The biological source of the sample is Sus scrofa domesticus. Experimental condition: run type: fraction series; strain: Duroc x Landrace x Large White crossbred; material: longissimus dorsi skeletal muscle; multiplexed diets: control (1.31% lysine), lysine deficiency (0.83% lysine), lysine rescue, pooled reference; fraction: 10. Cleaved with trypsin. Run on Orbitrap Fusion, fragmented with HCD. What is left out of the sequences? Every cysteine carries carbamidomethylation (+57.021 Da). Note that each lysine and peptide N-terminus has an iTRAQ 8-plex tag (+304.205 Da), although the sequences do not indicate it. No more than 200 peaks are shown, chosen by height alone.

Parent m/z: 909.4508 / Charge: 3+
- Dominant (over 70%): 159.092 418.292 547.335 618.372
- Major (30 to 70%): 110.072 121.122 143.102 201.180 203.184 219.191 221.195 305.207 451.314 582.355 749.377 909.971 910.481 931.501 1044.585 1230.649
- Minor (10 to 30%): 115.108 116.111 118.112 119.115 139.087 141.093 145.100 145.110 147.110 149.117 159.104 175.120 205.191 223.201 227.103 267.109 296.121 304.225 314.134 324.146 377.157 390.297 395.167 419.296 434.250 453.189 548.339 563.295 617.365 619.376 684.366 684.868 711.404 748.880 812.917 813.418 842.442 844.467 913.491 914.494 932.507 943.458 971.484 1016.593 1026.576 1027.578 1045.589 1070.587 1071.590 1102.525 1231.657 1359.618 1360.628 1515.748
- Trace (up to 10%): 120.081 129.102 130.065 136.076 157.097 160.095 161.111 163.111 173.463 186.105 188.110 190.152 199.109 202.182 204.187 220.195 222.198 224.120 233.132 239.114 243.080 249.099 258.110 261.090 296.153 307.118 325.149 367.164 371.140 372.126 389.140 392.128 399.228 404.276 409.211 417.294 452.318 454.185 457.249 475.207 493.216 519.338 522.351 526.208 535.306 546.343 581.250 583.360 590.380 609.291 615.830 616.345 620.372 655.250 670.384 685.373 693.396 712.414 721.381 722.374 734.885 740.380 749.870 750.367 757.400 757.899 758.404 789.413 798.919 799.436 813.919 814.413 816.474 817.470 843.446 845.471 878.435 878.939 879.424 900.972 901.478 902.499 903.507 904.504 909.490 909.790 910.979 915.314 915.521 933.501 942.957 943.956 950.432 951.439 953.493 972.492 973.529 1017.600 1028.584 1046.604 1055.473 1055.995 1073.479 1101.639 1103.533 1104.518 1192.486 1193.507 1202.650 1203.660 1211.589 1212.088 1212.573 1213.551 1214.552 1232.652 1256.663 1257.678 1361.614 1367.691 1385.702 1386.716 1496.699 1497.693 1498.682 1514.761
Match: LEAPESIWHEQMEMEMK (0.99)
Mods: only the fixed ones | Calculated mass: 2725.3375 Da | Share of listed intensity explained: 58%
Ions assigned: 618.372 (b3), 547.335 (b2), 418.292 (b1), 159.092 (imm. W), 121.122 (reporter), 451.314 (y1), 110.072 (imm. H), 931.501 (b6), 1044.585 (b7), 1230.649 (b8), 582.355 (y2), 115.108 (reporter), 913.491 (b6-H2O), 619.376 (b3 iso1), 119.115 (reporter), 748.880 (b10^2+), 1045.589 (b7 iso1), 267.109 (int HE), 844.467 (b5), 324.146 (int WH), 1026.576 (b7-H2O), 1231.657 (b8 iso1), 116.111 (reporter), 813.418 (b11^2+ iso1), 812.917 (b11^2+), 842.442 (y4), 932.507 (b6 iso1), 118.112 (reporter), 684.366 (b9^2+), 548.339 (b2 iso1), 296.121 (int PES-H2O), 914.494 (b6-H2O iso1), 227.103 (int PE), 971.484 (y5), 453.189 (int WHE), 390.297 (a1), 711.404 (y3), 1027.578 (b7-H2O iso1), 1102.525 (y6), 314.134 (int PES), 419.296 (b1 iso1), 1359.618 (y8), 684.868 (b9^2+ iso1), 943.458 (b13^2+ iso1), 1360.628 (y8 iso1), 395.167 (int HEQ), 377.157 (int HEQ-H2O), 1016.593 (a7), 519.338 (a2), 813.919 (b11^2+ iso2), 261.090 (int ME), 452.318 (y1 iso1), 942.957 (b13^2+), 1103.533 (y6 iso1), 249.099 (int HE-H2O), 843.446 (y4 iso1), 590.380 (a3), 1232.652 (b8 iso2), 239.114 (int HE-CO), 583.360 (y2 iso1), 943.956 (b13^2+ iso2), 1213.551 (y7-NH3), 972.492 (y5 iso1), 845.471 (b5 iso1), 1212.573 (y7-H2O), 903.507 (a6), 1496.699 (y9), 1497.693 (y9 iso1), 1214.552 (y7-NH3 iso1), 160.095 (imm. W iso1), 1017.600 (a7 iso1), 685.373 (b9^2+ iso2), 878.435 (b12^2+), 878.939 (b12^2+ iso1), 199.109 (int PE-CO), 526.208 (int HEQM), 325.149 (int WH iso1), 258.110 (int EQ), 693.396 (y3-H2O), 816.474 (a5), 904.504 (a6 iso1), 1028.584 (b7-H2O iso2), 243.080 (int ME-H2O), 392.128 (int MEM)
Likely interfering peptide: EEWPALGDSEILR (2+), giving 175.120 (y1), 563.295 (b2), 749.377 (b3), 789.413 (y7), 973.529 (y9), 1070.587 (y10), 1256.663 (y11), 1385.702 (y12)